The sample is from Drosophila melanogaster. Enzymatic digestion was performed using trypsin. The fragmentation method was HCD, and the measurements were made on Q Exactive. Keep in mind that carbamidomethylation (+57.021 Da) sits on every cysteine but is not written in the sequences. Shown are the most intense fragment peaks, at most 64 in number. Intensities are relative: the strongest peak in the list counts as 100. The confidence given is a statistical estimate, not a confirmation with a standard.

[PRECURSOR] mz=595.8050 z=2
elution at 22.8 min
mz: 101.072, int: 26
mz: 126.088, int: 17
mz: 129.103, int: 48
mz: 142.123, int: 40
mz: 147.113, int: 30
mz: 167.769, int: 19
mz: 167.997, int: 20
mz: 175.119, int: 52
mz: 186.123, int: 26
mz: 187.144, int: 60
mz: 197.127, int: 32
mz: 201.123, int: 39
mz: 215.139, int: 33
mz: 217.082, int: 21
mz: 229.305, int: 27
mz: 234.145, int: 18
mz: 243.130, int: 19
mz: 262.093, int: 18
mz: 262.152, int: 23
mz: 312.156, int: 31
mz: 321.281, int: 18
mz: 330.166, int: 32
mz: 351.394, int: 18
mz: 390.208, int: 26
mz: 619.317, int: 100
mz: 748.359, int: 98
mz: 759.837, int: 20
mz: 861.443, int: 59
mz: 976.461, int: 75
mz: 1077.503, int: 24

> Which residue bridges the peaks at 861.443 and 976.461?
That is a gap of 115.018, so it matches aspartate (D) (residue mass 115.027).

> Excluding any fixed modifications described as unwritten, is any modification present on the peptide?
Modifications to report: none.

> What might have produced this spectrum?
LTDLETQQSR
Posterior probability: 99%

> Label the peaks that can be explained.
101.072 Imm-Q, 175.119 y1, 187.144 a2, 197.127 b2-18, 215.139 b2, 217.082 TD internal, 262.152 y2, 312.156 b3-18, 330.166 b3, 390.208 y3, 619.317 y5, 748.359 y6, 861.443 y7, 976.461 y8

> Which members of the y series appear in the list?
y1, y2, y3, y5, y6, y7 and y8.